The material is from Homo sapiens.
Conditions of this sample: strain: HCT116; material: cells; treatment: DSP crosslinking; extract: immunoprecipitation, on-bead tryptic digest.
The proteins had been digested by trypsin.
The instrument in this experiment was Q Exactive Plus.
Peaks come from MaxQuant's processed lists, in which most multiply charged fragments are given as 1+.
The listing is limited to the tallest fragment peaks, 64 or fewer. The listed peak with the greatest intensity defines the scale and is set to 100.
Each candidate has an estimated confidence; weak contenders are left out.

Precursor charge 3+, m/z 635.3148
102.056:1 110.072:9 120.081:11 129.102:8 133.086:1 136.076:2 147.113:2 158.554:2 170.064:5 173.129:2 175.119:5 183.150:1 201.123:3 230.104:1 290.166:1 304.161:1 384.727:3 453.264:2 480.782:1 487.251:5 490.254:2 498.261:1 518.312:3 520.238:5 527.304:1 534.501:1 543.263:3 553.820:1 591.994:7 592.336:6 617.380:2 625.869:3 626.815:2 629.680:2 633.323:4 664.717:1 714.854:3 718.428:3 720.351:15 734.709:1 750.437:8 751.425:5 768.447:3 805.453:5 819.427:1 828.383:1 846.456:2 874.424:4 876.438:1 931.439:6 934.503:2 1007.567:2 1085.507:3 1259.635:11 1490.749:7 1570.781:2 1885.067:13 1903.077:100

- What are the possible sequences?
  FWRPGTEGPGVSISEER (0.99)

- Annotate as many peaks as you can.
  y1 175.119
y2 304.161
y4 520.238
y5 633.323
y6 720.351
y7 819.427
y8 876.438
y9(2+) 487.251
y15 1570.781
b3 490.254
b7 874.424
b8 931.439
b10 1085.507
b10(2+) 543.263
immonium E 102.056
immonium F 120.081